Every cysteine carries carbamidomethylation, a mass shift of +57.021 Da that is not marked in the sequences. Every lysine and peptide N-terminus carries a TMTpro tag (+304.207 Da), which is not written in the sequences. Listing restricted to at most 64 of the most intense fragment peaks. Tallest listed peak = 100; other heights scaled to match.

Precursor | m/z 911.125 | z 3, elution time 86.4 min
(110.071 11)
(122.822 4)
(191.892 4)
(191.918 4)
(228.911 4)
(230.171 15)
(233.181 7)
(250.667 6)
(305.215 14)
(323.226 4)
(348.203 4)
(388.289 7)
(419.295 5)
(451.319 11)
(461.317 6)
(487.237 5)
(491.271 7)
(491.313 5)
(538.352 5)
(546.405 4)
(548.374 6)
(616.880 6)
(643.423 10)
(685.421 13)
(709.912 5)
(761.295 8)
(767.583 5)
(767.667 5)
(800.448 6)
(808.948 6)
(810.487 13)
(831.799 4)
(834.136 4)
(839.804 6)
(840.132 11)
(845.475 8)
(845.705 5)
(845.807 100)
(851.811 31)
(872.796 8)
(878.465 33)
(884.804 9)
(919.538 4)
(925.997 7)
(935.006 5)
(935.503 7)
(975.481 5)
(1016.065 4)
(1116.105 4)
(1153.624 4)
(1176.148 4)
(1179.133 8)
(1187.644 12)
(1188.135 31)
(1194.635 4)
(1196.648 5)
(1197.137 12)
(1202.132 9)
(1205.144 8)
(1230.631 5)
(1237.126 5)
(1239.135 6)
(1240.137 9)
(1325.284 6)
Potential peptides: {"RLS(ph)FES(ph)EGEKDFSK": "99%"}
Formula: C96[13C]21H188N22[15N]6O41P2 | Intensity explained: 21% | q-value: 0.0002 | Protein's organism: Mus musculus | Precursor neutral mass: 2730.353 Da | Order taken from the database: L2-E7, G8-E9
Fragment matches:
878.465  prec-H3PO4 3+
305.215  tag ion
685.421  y3
451.319  y1
643.423  b3-H3PO4
616.880  y5 2+
461.317  b1
800.448  y4
808.948  y9-H3PO4 2+
538.352  y2
709.912  y7 2+
546.405  a2
919.538  b5-H3PO4

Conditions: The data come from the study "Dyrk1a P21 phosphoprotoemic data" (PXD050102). In terms of species, the sample is from Mus musculus. The sample: material: whole brain; time: postnatal day 21; extract: phosphopeptide immunoaffinity enrichment. Enzyme used for proteolysis: trypsin. Peptides were fragmented with HCD and the spectra were recorded on Orbitrap Fusion.